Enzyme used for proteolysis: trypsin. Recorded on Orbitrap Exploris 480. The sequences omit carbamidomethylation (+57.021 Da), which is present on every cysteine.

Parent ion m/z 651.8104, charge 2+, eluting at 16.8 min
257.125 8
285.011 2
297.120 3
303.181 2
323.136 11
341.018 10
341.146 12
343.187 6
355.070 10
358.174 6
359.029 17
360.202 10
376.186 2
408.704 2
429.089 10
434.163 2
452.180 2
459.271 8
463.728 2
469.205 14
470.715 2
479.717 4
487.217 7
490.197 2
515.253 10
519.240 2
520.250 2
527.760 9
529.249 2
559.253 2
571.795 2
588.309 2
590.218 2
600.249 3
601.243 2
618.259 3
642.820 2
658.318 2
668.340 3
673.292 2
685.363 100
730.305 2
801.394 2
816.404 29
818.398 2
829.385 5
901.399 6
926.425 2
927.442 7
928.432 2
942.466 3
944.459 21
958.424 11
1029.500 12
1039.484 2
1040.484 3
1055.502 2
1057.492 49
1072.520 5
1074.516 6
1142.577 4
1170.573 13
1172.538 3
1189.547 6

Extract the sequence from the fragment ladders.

Precursor: m/z 651.8104; charge: 2+; neutral mass: 1301.606 Da.

The y ions, taken from the C-terminus, build up from water plus a proton (19.018):
y2 303.181: +284.163 = a gap that fits Q + R (order open)
y3 360.202: +57.021 = G
y4 459.271: +99.069 = V
y5 588.309: +129.038 = E
y6 685.363: +97.054 = P
y7 816.404: +131.041 = M
y8 944.459: +128.055 = Q
y9 1072.520: +128.061 = Q
Interval from the last y ion to the full peptide (MH+): 230.09 = a gap that fits E + T, or M + V (order open)

From the N-terminus, the b series, with one proton (1.007) as its origin:
b? 487.217: +486.210 = a gap that this step does not resolve
b? 618.259: +131.042 = M

The steps fix (230.09 Da)QQMPEVG(284.163 Da), where a mass stands for residues that they leave open.

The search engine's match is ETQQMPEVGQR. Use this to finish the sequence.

- ET: calculated 230.090, observed 230.09
- QR: calculated 284.160, observed 284.163
The peptide's calculated mass is 1301.603 Da.

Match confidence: very strong
Peak labels: 303.181 [y2] | 360.202 [y3] | 459.271 [y4] | 588.309 [y5] | 685.363 [y6] | 343.187 [y6^2] | 816.404 [y7] | 408.704 [y7^2] | 944.459 [y8] | 1072.520 [y9] | 487.217 [b4] | 618.259 [b5] | 668.340 [y6-17] | 927.442 [y8-17] | 463.728 [y8-18^2] | 1055.502 [y9-17] | 527.760 [y9-18^2] | 341.146 [b3-18] | 469.205 [b4-18] | 600.249 [b5-18] | 257.125 [internal QQ] | 358.174 [internal TQQ]